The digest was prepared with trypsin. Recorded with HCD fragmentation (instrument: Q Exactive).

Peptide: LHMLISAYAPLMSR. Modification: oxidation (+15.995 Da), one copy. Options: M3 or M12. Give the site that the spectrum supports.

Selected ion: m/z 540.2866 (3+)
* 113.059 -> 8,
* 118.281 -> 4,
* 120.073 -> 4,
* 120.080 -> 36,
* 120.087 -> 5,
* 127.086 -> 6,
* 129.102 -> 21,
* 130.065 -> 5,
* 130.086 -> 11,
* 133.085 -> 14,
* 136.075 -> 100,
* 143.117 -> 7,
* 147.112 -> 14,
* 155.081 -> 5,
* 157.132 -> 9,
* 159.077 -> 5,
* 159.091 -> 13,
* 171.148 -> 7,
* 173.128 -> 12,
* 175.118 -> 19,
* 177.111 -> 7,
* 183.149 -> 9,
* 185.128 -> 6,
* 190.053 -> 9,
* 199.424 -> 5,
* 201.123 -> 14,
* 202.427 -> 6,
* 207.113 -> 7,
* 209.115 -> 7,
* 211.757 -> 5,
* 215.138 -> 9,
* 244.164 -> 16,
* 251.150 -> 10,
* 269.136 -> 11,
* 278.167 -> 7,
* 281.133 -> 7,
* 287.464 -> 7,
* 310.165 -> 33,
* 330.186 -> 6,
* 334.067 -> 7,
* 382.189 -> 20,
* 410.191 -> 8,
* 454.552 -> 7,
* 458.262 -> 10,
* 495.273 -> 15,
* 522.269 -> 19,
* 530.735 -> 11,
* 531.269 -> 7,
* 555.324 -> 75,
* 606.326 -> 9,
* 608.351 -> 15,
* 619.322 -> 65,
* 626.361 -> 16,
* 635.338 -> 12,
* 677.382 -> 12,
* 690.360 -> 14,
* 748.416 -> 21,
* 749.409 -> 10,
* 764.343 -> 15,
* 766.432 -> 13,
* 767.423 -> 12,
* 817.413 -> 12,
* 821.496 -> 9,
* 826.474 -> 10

So it is M12: LHMLISAYAPLM[Oxidation]SR. For y5++ at 310.165, b3 at 382.189 and y5 at 619.322, M12 gives a match and placement on M3 gives none.

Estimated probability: 99%
Peak labels: 136.075 is immonium Y, 175.118 is y1, 251.150 is b2, 278.167 is y5-CH4SO++, 310.165 is y5++, 382.189 is b3, 495.273 is b4, 522.269 is y4, 555.324 is y5-CH4SO, 608.351 is b5, 619.322 is y5, 626.361 is y6-CH4SO, 677.382 is b6-H2O, 690.360 is y6, 748.416 is b7-H2O, 766.432 is b7